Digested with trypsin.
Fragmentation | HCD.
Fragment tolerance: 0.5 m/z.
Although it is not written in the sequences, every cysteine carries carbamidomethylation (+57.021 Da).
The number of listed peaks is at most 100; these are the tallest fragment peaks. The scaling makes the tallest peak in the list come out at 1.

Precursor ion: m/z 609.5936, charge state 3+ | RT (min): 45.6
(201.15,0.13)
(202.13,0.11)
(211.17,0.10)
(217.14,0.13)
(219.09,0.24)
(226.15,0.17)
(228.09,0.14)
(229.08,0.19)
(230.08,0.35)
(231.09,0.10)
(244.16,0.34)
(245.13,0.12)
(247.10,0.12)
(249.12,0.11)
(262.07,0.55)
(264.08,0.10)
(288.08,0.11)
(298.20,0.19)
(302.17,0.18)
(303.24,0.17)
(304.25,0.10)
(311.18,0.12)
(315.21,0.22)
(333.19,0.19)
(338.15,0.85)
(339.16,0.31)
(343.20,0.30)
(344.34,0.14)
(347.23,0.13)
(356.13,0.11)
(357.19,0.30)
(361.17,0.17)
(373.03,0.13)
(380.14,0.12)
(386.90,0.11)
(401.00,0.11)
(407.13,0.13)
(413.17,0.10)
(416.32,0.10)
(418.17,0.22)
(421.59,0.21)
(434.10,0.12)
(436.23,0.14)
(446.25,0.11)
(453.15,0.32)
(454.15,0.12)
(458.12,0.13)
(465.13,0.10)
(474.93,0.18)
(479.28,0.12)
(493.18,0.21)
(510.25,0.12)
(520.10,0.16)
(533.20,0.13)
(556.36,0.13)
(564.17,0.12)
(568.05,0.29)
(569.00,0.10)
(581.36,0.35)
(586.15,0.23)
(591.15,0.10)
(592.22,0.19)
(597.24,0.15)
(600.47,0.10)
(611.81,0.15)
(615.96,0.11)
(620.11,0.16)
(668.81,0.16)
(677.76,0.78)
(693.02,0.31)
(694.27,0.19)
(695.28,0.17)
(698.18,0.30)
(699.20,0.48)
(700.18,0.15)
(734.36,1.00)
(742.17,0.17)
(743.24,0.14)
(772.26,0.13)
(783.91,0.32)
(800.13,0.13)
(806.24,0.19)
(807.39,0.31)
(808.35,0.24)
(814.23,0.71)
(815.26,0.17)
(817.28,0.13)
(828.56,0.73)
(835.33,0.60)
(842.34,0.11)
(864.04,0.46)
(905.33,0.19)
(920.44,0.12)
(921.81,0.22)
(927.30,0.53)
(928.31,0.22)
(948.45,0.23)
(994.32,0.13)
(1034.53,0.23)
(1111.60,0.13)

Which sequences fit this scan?
  NDIDQWQLDMDDYR	almost certain

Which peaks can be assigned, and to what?
mz,ion
230.08,b(2)
338.15,y(2)
453.15,y(3)
454.15,y(3)+i
458.12,b(4)
586.15,b(5)
699.20,y(5)
700.18,y(5)+i
772.26,b(6)
814.23,y(6)
815.26,y(6)+i
927.30,y(7)
928.31,y(7)+i

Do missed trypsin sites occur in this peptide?
No missed cleavages.

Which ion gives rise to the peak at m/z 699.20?
The peak at m/z 699.20 is the ion y(5), which here means the last 5 residues (MDDYR), charge 1+.

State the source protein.
Uncharacterized lipoprotein YcdA (ycdA, O34538), residues 330 to 343.